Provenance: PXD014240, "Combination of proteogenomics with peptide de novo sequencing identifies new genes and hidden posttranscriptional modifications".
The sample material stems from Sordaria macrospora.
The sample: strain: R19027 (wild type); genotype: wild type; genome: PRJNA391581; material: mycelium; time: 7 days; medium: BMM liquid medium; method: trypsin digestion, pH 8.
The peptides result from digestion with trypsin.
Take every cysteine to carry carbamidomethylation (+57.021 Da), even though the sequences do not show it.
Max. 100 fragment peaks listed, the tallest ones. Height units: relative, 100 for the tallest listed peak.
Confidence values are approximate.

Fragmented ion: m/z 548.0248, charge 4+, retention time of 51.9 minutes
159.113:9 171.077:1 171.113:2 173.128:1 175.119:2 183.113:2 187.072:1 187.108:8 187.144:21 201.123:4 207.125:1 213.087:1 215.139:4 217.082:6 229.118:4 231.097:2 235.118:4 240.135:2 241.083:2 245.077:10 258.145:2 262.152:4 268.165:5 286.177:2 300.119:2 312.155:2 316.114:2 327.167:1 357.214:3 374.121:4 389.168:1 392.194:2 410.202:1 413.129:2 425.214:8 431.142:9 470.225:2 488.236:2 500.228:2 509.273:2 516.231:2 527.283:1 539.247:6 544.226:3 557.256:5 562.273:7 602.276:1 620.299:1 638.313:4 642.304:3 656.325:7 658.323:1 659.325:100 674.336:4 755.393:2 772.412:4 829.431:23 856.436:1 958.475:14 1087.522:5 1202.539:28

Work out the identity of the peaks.
y1 +R at 175.119 | y2 +S at 262.152 | y3 +Y at 425.214 | y4 +H at 562.273 | y5 +P at 659.325 | y6 +L at 772.412 | y6^3 at 258.145 | y7 +G at 829.431 | y8 +E at 958.475 | y9 +E at 1087.522 | y10 +D at 1202.539 | y11^2 +I at 658.323 | b2 +VS at 187.108 | b3 +V at 286.177 | b4 +A at 357.214 | b7 +STE at 674.336 | y5-NH3 at 642.304 | b3-H2O at 268.165 | b6-H2O at 527.283 | b7-H2O at 656.325 | b8-H2O at 755.393 | b9-H2O at 856.436 | a2 at 159.113 | VA internal at 171.113 | VT-CO internal at 173.128 | VT-H2O internal at 183.113 | EG internal at 187.072 | TI-CO internal at 187.144 | VT internal at 201.123 | PH-CO internal at 207.125 | TE-H2O internal at 213.087 | TI internal at 215.139 | DE-CO internal at 217.082 | EV internal at 229.118 | TE internal at 231.097 | PH internal at 235.118 | DE internal at 245.077 | EEG internal at 316.114 | DEE internal at 374.121 | ASTE internal at 389.168 | DEEG internal at 431.142

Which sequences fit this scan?
VSVASTEVTIDEEGLPHYSR
Confidence: very strong

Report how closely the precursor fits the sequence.
That is an error of +2.4 ppm, since the calculated m/z is 548.0235.